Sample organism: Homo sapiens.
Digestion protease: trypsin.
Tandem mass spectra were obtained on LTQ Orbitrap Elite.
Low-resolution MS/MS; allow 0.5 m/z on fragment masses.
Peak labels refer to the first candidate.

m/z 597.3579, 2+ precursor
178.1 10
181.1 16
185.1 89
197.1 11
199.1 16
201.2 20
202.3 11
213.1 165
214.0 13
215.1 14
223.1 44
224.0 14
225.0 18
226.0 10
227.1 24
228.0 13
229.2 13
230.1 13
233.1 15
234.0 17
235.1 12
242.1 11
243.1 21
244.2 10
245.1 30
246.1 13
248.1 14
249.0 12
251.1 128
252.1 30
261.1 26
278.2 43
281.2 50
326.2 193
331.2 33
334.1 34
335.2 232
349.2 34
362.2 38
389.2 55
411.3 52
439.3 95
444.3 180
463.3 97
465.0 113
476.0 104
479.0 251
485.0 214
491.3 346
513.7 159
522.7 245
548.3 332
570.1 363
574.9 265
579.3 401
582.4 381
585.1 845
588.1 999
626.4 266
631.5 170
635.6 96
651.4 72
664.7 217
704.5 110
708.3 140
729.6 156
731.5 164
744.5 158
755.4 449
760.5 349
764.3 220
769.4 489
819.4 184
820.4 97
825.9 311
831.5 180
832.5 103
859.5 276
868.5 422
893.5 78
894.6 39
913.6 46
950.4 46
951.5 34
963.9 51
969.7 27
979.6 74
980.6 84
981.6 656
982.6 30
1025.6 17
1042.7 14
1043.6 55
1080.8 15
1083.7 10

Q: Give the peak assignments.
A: [(185.1, "a2"), (213.1, "b2"), (326.2, "b3"), (335.2, "y3"), (411.3, "a4"), (439.3, "b4"), (463.3, "y4"), (491.3, "y8++"), (588.1, "prec-H2O++"), (626.4, "y5"), (731.5, "b6"), (755.4, "y6"), (831.5, "a7"), (859.5, "b7"), (868.5, "y7"), (981.6, "y8"), (982.6, "y8 isotope"), (1043.6, "b9")]

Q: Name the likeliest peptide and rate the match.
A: IVILEYQPSK(+4) 99%

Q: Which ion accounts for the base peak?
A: The m/z 588.1 peak is prec-H2O++, meaning the whole peptide after loss of water.

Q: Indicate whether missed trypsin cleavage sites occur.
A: Zero missed sites.

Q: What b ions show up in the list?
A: b2, b3, b4, b6, b7 and b9.